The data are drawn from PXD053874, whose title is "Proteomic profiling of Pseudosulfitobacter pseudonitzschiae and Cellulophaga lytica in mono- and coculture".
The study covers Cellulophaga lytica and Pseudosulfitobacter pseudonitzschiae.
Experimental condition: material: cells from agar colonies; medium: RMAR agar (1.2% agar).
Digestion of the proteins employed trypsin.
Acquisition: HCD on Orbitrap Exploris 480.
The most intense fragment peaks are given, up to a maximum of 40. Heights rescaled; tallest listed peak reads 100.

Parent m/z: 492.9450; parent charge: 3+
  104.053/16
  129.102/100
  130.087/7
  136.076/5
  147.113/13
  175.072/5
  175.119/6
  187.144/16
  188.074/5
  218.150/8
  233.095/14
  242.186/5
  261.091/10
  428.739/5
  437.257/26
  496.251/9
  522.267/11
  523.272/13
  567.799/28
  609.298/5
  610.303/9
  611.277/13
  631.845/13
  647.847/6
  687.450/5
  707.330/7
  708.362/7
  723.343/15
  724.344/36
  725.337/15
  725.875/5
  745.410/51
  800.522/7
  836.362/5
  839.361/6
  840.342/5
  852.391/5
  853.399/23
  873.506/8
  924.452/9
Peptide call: TLKPIANKDTYGR [almost certain]
Modified residues: none
Elemental formula: C65H109N19O20
Explained intensity: 18%
Cleavages seen: 6 of 12
Measured neutral mass: 1475.813 Da
Order taken from the database: T1-L2, P4-I5, A6-K8, T10-G12
Explained peaks: 175.119 y1, 496.251 y4, 611.277 y5, 924.452 y8, 567.799 y10^2+, 631.845 y11^2+, 187.144 a2, 136.076 immonium Y